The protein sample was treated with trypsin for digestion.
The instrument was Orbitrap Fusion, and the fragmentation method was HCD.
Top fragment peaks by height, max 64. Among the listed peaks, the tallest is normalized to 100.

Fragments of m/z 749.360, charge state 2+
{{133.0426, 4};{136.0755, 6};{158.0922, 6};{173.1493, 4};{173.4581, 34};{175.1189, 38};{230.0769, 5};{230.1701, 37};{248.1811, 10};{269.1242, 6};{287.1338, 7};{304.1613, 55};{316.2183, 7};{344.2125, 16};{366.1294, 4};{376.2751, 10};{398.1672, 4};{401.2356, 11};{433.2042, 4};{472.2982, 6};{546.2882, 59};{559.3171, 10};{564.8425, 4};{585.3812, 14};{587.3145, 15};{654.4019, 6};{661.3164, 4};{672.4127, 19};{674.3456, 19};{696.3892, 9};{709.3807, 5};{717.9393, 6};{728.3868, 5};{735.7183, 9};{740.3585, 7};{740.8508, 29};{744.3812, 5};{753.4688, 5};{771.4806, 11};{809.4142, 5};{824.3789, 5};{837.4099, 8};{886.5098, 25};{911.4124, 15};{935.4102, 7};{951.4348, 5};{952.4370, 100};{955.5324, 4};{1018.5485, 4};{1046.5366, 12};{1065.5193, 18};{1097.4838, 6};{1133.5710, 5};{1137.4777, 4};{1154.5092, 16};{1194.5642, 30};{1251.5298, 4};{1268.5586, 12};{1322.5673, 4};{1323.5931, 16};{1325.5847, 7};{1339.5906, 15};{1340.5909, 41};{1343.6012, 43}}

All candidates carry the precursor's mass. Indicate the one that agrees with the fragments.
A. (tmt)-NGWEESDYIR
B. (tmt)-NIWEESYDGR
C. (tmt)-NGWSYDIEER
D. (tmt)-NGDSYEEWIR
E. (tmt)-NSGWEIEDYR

C

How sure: confident
What each peak is:
* 136.0755 = immonium Y
* 158.0922 = y(1)-NH3+
* 175.1189 = y(1)+
* 230.1701 = cleaved tag
* 287.1338 = y(2)-NH3+
* 304.1613 = y(2)+
* 316.2183 = a(1)+
* 344.2125 = b(1)+
* 366.1294 = internal SYD
* 401.2356 = b(2)+
* 433.2042 = y(3)+
* 546.2882 = y(4)+
* 559.3171 = a(3)+
* 587.3145 = b(3)+
* 661.3164 = y(5)+
* 674.3456 = b(4)+
* 740.3585 = precursor-H2O++
* 740.8508 = precursor-NH3++
* 809.4142 = a(5)+
* 824.3789 = y(6)+
* 837.4099 = b(5)+
* 911.4124 = y(7)+
* 935.4102 = b(6)-NH3+
* 952.4370 = b(6)+
* 1065.5193 = b(7)+
* 1097.4838 = y(8)+
* 1137.4777 = y(9)-NH3+
* 1154.5092 = y(9)+
* 1194.5642 = b(8)+